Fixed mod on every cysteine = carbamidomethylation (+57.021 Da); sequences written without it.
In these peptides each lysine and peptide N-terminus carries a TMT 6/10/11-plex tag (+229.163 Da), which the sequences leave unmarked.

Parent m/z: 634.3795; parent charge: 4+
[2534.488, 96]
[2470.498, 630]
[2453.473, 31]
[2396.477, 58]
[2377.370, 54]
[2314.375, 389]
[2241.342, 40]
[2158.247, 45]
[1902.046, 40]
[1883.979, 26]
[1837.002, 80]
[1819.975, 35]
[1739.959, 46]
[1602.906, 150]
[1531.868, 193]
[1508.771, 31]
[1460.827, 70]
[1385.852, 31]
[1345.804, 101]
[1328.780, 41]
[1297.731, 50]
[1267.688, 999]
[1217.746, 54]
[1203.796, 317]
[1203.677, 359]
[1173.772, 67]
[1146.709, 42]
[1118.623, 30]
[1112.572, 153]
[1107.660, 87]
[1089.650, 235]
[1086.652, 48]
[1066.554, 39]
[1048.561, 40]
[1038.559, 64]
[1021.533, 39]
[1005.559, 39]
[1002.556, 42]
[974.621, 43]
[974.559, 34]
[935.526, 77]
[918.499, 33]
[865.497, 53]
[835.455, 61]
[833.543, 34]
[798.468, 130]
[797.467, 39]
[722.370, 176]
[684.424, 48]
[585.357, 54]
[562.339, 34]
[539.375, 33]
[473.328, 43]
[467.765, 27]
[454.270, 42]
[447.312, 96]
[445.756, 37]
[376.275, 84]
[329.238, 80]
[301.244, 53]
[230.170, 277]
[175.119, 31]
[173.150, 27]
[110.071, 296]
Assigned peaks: 230.170: intact tag; 376.275: y1; 447.312: y2; 684.424: y8-H2O(2+); 1173.772: y6; 1297.731: b8-CH4SO; 1385.852: y8; 2534.488: parent
Interpretation: M(ox)MVANKPDKIQQAK 0.75; or MM(ox)VANKPDKIQQAK 0.15
Same sequence; the site is what is uncertain.
Source protein: Sorting nexin-2 (SNX2, O60749)
Position in protein: 434-447

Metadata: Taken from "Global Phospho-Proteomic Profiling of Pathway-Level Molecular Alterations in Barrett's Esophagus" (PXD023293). Taxonomy: Homo sapiens. Recorded for this sample: material: esophageal biopsy; multiplexed: Barrett's esophagus, paired adjacent normal and non-Barrett's control biopsies. Protease for the digest: trypsin. Instrument: Q Exactive HF-X. Charge deconvolution was applied to those fragments whose charge was readable.